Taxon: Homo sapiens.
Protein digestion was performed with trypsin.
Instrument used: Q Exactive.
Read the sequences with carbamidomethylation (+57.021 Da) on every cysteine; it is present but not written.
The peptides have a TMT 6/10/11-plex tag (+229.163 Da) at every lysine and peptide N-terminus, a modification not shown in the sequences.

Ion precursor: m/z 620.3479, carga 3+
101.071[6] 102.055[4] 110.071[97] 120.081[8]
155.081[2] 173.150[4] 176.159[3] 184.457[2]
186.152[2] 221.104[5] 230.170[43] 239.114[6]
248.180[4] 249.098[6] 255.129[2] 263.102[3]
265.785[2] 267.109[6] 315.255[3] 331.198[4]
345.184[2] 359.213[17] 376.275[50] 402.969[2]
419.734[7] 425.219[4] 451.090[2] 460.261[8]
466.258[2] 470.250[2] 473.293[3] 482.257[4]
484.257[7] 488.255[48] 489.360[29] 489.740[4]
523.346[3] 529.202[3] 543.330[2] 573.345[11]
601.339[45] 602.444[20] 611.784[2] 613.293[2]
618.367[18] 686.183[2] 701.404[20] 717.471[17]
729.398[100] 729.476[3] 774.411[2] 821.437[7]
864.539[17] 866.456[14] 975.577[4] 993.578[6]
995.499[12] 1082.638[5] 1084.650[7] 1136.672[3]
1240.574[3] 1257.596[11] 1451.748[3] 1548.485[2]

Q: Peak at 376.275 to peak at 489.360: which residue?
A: The spacing comes out at 113.085. That corresponds to leucine or isoleucine (L/I), residue mass 113.084.

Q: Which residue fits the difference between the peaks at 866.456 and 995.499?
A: Gap of 129.043 observed, consistent with residue mass 129.043 for glutamate (E).

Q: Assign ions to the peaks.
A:
101.071 imm Q
102.055 imm E
110.071 imm H
120.081 imm F
230.170 whole tag
239.114 internal HE-CO
249.098 internal HE-H2O
263.102 internal FD
267.109 internal HE
359.213 b1
376.275 y1
425.219 b5-NH3^2
460.261 a2
470.250 b2-H2O
488.255 b2
489.360 y2
489.740 b6-NH3^2
529.202 internal HEFD
573.345 a3
601.339 b3
602.444 y3
701.404 a4
717.471 y4
729.398 b4
864.539 y5
866.456 b5
975.577 y6-H2O
993.578 y6
995.499 b6
1240.574 b8-NH3
1257.596 b8

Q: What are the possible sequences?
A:
1. EELQHEFDLLK (99%)

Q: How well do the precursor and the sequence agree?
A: Taking 620.3487 as the calculated m/z, the error equals -1.3 ppm.